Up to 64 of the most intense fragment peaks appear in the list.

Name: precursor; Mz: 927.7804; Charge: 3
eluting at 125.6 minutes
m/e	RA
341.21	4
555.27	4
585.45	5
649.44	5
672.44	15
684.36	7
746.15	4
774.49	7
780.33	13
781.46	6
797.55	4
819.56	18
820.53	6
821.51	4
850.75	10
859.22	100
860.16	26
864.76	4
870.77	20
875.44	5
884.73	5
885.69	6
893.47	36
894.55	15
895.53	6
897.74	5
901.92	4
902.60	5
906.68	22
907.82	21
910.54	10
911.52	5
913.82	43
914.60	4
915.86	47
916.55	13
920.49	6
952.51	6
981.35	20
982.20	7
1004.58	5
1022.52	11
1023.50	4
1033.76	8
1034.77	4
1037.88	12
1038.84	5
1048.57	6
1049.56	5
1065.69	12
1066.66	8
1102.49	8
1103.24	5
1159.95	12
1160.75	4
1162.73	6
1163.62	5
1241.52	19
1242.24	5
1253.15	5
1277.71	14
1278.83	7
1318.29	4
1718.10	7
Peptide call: (carb)-EKYDELMLPENVDELTFSSTHLK
P(correct): 0.65
Could also be: EK(carb)YDELMLPENVDELTFSSTHLK, probability 0.15
Ion assignments under the best match:
* 585.45 = y5
* 672.44 = y6
* 819.56 = y7
* 920.49 = y8
* 1033.76 = y9
* 1277.71 = y11
* 746.15 = y13(2+)
* 859.22 = y15(2+)
* 915.86 = y16(2+)
* 981.35 = y17(2+)
* 1037.88 = y18(2+)
* 1159.95 = y20(2+)
* 1241.52 = y21(2+)
* 870.77 = y22(3+)
* 952.51 = b7
* 1065.69 = b8
* 1318.29 = b22(2+)
* 902.60 = y8-18
* 906.68 = y16-18(2+)
* 1048.57 = b8-17
* 820.53 = y7 isotope
* 1034.77 = y9 isotope
* 1049.56 = b8-17 isotope
* 1066.66 = b8 isotope
* 1278.83 = y11 isotope

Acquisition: The sample originates from Bacillus subtilis subsp. subtilis str. 168. Sample conditions: strain: 168 trp+; material: cells; extract: Lys-C digest; method: LTQ Orbitrap Elite, CID. The fragments were produced by CID. MS2 resolution: low (0.5 m/z tolerance).